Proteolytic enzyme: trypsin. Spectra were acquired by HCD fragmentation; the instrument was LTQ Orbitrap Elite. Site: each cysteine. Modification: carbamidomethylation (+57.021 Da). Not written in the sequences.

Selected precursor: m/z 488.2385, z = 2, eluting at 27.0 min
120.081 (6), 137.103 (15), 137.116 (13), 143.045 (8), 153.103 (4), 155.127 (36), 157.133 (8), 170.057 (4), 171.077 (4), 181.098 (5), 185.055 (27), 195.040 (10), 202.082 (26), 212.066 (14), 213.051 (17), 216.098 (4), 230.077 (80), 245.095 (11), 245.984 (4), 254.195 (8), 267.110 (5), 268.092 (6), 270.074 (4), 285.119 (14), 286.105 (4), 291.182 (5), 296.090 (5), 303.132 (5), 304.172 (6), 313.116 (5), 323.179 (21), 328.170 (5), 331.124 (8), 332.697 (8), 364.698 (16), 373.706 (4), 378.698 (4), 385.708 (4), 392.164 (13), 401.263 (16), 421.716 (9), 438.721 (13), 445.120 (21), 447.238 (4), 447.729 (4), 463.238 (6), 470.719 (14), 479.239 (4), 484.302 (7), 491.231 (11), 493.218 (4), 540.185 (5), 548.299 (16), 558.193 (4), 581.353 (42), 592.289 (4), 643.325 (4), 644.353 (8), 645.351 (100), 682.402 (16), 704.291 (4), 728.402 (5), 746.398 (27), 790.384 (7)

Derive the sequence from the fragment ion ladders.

A precursor at m/z 488.2385 with charge 2+ means a neutral mass of 974.462 Da.

y ladder (C-terminus first), start = water + proton (19.018):
y1 155.127: +136.109 = K(+8.01)
y2 254.195: +99.068 = V
y3 401.263: +147.068 = F
y4 548.299: +147.036 = M(+15.99)
y5 645.351: +97.052 = P
y6 746.398: +101.047 = T
From the last y ion up to MH+: 229.07 = a gap (could be D + N, in either order)

Take a proton (1.007) as the start and read the b series from the N-terminus:
b2 230.077: +229.070 = a gap (could be D + N, in either order)
b3 331.124: +101.047 = T

Together the steps give [229.070 Da]TPM[Oxidation]FVK[Label:13C(6)15N(2)], with each open stretch written as its mass.

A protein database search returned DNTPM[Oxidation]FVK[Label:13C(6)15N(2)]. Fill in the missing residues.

DN weighs 229.070, for the gap of 229.070.
Its calculated mass is 974.462 Da, and the precursor gives 974.462.

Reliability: confident
Fragment assignments:
mz,ion
155.127,y1 +K[Label:13C(6)15N(2)]
254.195,y2 +V
401.263,y3 +F
548.299,y4 +M[Oxidation]
645.351,y5 +P
323.179,y5 2+
746.398,y6 +T
373.706,y6 2+
230.077,b2 +DN
331.124,b3 +T
137.116,y1-H2O
484.302,y4-CH4SO
581.353,y5-CH4SO
291.182,y5-CH4SO 2+
682.402,y6-CH4SO
364.698,y6-H2O 2+
421.716,y7-H2O 2+
212.066,b2-H2O
213.051,b2-NH3
313.116,b3-H2O
202.082,a2
303.132,a3
216.098,NT internal
245.095,PM[Oxidation] internal
392.164,PM[Oxidation]F internal
491.231,PM[Oxidation]FV internal
120.081,imm. F